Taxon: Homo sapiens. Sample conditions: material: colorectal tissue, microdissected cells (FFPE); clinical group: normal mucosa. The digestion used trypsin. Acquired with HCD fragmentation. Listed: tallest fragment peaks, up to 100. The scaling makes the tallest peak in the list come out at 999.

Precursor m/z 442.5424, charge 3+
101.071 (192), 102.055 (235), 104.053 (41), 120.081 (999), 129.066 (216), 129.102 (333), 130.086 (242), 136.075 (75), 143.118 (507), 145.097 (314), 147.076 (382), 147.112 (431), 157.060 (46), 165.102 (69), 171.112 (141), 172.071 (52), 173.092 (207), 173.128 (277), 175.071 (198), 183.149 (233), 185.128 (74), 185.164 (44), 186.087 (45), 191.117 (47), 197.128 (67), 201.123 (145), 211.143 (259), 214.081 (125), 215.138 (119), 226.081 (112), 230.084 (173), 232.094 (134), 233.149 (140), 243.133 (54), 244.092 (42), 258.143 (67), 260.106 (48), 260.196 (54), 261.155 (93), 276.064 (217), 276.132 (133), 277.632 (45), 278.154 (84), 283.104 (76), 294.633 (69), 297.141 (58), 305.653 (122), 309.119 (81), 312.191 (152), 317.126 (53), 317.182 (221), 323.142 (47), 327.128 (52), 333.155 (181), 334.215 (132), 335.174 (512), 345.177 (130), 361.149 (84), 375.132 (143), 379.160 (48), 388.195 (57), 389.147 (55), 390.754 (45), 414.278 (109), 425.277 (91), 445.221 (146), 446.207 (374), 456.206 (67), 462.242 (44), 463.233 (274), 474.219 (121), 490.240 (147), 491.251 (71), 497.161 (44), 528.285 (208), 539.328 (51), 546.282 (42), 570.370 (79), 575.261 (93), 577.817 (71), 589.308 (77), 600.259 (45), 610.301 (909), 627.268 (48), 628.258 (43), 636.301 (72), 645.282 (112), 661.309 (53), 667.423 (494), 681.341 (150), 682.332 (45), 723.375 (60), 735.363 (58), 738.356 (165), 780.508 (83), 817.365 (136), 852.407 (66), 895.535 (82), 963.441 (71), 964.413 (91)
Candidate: SSGIENGAFQGMK - near certain
Calculated mass: 1324.6082 Da
Error: -2.1 ppm
Backbone bonds with an ion: 11 of 12
Source protein: Decorin (DCN, P07585)
Protein's organism: Homo sapiens
Residues the ladder does not order: none
Matched peaks: 120.081: imm F | 610.301: y5 | 335.174: y3 | 143.118: int(GI-CO) | 147.112: y1 | 147.076: a2 | 446.207: y4-NH3 | 129.102: y1-H2O | 463.233: y4 | 130.086: y1-NH3 | 102.055: imm E | 317.182: a4 | 129.066: int(GA) | 175.071: b2 | 101.071: imm Q | 333.155: int(FQG) | 738.356: y7 | 681.341: y6 | 445.221: y4-H2O | 171.112: int(GI) | 232.094: b3 | 276.132: int(FQ) | 345.177: b4 | 214.081: b3-H2O | 305.653: y5(2+) | 474.219: b5 | 215.138: int(IE-CO) | 226.081: int(EN-H2O) | 645.282: b7 | 964.413: y9-NH3 | 278.154: y2 | 963.441: y9-H2O | 258.143: int(SGI) | 456.206: b5-H2O | 852.407: y8 | 297.141: y5-NH3(2+) | 243.133: int(IE) | 317.126: int(QGM) | 172.071: int(NG) | 627.268: b7-H2O | 157.060: b2-H2O | 186.087: int(QG) | 628.258: b7-NH3 | 244.092: int(EN) | 104.053: imm M